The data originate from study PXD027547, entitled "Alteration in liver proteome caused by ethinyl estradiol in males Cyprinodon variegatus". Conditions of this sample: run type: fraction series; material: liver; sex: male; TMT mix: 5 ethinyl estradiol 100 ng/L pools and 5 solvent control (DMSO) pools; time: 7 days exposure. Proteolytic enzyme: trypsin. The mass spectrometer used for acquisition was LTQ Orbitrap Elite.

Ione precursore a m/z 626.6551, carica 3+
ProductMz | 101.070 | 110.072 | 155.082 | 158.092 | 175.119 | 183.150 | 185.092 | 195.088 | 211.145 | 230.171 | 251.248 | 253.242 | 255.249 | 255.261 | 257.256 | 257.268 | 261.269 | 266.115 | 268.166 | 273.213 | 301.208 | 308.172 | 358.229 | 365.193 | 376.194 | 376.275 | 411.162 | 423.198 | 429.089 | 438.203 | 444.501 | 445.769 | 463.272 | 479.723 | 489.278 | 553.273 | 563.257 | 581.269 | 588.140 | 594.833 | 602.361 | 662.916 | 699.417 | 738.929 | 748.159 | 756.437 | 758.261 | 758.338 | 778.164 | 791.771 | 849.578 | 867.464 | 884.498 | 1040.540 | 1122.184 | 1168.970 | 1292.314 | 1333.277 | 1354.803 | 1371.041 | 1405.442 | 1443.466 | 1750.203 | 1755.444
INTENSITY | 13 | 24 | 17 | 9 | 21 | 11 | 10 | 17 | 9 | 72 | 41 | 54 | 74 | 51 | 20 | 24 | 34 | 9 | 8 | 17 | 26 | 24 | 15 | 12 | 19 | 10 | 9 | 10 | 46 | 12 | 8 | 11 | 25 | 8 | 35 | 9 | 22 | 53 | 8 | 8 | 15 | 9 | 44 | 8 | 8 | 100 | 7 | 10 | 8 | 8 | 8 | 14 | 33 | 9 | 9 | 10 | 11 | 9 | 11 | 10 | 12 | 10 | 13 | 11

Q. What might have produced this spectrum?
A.
* LGHGSEPNTTQGPLINSR (99%)

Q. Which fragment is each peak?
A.
m/z 756.437: y7
m/z 581.269: b6
m/z 699.417: y6
m/z 489.278: y4
m/z 884.498: y8
m/z 308.172: b3
m/z 110.072: imm H
m/z 563.257: b6-H2O
m/z 175.119: y1
m/z 376.194: y3
m/z 602.361: y5
m/z 867.464: y8-NH3
m/z 101.070: imm Q
m/z 438.203: b9-H2O²⁺
m/z 365.193: b4
m/z 553.273: a6
m/z 158.092: y1-NH3
m/z 411.162: internal HGSE
m/z 268.166: internal GPL

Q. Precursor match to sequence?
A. We calculate m/z 626.6537, so the error is +2.3 ppm.

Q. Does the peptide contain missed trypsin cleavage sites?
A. It has none.

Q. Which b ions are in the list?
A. b3, b4 and b6.

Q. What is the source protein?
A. Succinate-semialdehyde dehydrogenase, mitochondrial (A0A3Q2E5H8), residues 348 to 365.